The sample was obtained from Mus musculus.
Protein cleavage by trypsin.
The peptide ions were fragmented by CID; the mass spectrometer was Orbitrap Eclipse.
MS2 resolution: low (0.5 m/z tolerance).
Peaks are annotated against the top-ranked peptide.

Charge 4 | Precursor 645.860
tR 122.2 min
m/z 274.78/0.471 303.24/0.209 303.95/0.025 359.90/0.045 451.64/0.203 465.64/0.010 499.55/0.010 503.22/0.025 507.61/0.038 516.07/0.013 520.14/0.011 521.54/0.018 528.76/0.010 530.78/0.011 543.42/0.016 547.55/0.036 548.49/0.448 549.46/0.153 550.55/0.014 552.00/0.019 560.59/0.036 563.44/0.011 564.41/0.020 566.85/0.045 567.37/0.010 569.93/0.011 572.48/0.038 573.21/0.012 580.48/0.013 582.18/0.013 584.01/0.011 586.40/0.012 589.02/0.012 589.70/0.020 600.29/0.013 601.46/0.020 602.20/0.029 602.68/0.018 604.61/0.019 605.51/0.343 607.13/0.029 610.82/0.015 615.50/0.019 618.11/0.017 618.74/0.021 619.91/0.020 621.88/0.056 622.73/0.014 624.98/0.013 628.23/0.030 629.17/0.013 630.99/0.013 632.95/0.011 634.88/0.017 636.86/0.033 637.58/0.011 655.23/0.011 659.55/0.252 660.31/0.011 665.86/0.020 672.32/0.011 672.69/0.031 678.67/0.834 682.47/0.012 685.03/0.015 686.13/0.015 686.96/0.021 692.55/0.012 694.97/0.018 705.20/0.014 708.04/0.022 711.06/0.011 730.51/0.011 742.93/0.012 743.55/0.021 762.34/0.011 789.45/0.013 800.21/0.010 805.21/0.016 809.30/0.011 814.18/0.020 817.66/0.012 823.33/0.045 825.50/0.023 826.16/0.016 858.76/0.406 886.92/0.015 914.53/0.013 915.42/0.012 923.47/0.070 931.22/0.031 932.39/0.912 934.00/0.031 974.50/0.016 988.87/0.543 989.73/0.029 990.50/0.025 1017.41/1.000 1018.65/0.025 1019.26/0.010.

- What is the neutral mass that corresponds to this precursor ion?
  Result 2579.411 Da; calc: (m/z − 1.00728) × 4.

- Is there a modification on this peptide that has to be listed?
  Yes, it has a TMTpro tag on the N-terminus and a TMTpro tag on K17.

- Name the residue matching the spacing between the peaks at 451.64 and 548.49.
  It works out to 96.85, which fits proline (P) (residue mass 97.05).

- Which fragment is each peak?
  451.64: y1 +K[TMTpro], 548.49: y2 +P, 274.78: y2++, 605.51: y3 +G, 303.24: y3++, 359.90: y4++ +L, 678.67: b3 +[TMTpro]-YPI, 825.50: b4 +F, 708.04: b9++, 823.33: b11++ +ET, 858.76: b12++ +A, 932.39: b13++ +F, 988.87: b14++ +L, 1017.41: b15++ +G, 547.55: b2-H2O, 549.46: y2 isotope

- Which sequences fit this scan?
  - [TMTpro]-YPIFFFGTHETAFLGPK[TMTpro] (almost certain, 99%)

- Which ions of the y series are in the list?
  y1, y2, y3 and y4.